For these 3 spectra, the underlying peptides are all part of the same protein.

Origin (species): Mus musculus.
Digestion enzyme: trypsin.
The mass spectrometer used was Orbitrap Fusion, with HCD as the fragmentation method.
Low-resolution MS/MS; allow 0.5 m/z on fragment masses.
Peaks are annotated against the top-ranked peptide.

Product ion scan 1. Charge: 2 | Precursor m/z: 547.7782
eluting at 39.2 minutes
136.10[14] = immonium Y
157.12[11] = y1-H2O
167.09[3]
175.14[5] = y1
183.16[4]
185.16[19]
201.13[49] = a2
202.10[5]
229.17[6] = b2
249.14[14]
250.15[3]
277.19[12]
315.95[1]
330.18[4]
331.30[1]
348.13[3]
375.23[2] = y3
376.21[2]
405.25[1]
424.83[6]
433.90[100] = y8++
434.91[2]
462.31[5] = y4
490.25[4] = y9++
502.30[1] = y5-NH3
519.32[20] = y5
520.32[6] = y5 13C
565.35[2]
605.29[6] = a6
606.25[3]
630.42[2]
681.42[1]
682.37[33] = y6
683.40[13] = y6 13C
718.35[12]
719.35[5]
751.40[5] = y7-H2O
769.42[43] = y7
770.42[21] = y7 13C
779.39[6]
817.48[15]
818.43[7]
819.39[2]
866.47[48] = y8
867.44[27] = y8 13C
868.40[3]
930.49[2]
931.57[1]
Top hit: DIPSYGSLSR (0.99)

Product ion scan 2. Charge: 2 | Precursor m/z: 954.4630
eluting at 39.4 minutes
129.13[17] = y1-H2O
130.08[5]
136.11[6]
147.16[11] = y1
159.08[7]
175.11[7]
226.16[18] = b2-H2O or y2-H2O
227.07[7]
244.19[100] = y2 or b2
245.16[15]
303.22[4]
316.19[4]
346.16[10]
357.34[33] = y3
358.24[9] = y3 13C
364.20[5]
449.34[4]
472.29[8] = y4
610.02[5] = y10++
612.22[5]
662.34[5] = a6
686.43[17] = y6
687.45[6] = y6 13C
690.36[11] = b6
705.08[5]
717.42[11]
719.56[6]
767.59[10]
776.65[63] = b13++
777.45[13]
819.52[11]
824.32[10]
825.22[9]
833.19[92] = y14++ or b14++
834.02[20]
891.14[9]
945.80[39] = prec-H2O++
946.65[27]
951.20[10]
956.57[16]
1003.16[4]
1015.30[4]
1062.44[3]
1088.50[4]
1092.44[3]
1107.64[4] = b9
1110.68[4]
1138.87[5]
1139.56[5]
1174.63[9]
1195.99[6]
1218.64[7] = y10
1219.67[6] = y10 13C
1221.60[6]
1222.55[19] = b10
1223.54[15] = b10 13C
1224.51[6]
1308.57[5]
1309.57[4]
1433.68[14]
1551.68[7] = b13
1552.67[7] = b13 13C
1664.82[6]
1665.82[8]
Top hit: KDAEMDRNFDTLDLPK (0.99)

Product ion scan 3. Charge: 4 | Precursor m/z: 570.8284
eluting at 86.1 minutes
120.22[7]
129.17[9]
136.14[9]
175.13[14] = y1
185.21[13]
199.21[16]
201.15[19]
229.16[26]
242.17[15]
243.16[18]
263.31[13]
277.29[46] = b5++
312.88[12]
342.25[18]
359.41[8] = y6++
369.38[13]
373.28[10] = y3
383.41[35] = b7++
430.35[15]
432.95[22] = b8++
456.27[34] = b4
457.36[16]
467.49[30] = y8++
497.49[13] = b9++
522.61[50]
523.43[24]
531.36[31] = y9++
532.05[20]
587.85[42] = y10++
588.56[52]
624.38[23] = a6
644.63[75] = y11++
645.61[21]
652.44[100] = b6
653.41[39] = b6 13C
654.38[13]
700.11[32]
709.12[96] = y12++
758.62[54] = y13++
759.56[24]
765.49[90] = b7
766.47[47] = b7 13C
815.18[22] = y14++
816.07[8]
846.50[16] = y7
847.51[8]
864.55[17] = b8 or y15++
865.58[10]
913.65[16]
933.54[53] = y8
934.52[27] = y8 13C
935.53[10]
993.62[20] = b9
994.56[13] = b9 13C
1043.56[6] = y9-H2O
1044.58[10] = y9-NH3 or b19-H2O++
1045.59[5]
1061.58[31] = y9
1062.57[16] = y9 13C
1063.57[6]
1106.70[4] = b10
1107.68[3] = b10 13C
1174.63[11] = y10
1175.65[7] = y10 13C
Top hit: ERGLPVLVELLQSETDKVVR (0.99)

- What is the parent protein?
  Splicing regulator ARVCF (Arvcf, P98203).

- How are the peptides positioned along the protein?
  DIPSYGSLSR (199-208), KDAEMDRNFDTLDLPK (633-648), ERGLPVLVELLQSETDKVVR (709-728).

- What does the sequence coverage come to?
  Coverage = 46/962 residues = 5%.